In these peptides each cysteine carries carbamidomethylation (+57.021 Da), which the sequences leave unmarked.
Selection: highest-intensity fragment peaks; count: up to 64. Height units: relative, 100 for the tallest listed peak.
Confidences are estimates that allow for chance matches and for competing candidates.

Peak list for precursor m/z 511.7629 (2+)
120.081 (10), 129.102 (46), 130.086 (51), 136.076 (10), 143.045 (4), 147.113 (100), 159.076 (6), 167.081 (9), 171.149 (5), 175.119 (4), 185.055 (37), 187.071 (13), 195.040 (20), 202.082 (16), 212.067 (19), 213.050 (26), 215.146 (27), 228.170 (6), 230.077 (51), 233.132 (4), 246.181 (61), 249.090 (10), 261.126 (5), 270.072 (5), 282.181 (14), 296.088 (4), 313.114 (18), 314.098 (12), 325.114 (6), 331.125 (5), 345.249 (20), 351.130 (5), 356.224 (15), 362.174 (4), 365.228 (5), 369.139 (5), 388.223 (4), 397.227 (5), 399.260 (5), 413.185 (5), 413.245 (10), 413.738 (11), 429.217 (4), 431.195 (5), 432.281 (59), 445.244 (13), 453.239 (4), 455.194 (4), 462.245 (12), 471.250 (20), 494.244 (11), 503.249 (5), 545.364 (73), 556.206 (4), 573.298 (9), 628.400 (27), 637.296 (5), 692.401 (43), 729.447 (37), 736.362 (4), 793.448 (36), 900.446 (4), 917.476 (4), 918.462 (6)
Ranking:
1. DNTM[Oxidation]LSVVK [65%]
2. DNTM[Oxidation]ISVVK [30%]
These differ only by I and L, which have the same mass.
Fragment matches for the first candidate: 129.102 y1-H2O, 130.086 y1-NH3, 147.113 y1, 202.082 a2, 212.067 b2-H2O, 213.050 b2-NH3, 228.170 y2-H2O, 230.077 b2, 233.132 int. M[Oxidation]L-CO, 246.181 y2, 249.090 int. TM[Oxidation], 261.126 int. M[Oxidation]L, 313.114 b3-H2O, 314.098 b3-NH3, 331.125 b3, 345.249 y3, 362.174 int. TM[Oxidation]L, 365.228 y7-CH4SO++, 388.223 y7-H2O++, 397.227 y7++, 399.260 int. LSVV, 432.281 y4, 445.244 y8-H2O++, 503.249 p-NH3++, 545.364 y5, 628.400 y6-CH4SO, 692.401 y6, 729.447 y7-CH4SO, 793.448 y7

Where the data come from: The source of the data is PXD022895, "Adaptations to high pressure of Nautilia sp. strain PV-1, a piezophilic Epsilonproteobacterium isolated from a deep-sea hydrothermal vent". The sample was taken from Nautilia sp. PV-1. Sample conditions: strain: PV-1; material: cells; genome: NZ_CP026530. The proteins had been digested by trypsin. Instrument | Q Exactive HF.